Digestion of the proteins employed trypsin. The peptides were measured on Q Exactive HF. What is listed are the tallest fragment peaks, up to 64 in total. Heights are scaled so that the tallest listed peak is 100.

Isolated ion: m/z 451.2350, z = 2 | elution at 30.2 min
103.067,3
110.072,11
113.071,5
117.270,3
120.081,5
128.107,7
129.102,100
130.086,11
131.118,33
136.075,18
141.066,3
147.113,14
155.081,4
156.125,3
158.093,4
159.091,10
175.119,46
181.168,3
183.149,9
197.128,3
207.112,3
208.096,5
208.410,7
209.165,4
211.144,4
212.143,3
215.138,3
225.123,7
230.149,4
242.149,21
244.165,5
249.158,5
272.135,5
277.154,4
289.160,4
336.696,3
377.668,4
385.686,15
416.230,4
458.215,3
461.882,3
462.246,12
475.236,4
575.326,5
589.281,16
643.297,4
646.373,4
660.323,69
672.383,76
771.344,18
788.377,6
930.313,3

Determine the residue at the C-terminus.
R (arginine).

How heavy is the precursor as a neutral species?
It comes to 900.455 Da, via (m/z − 1.00728) × 2.

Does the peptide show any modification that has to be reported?
No modifications to list.

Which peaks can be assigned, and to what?
175.119 is y(1)+ +R, 289.160 is y(2)+ +N, 475.236 is y(3)+ +W, 589.281 is y(4)+ +N, 660.323 is y(5)+ +A, 788.377 is y(6)+ +Q, 242.149 is b(2)+ +LQ, 158.093 is y(1)-NH3+, 272.135 is y(2)-NH3+, 458.215 is y(3)-NH3+, 643.297 is y(5)-NH3+, 771.344 is y(6)-NH3+, 225.123 is b(2)-NH3+, 159.091 is imm. W

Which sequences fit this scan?
LQANWNR [99%]

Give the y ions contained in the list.
y1, y2, y3, y4, y5 and y6.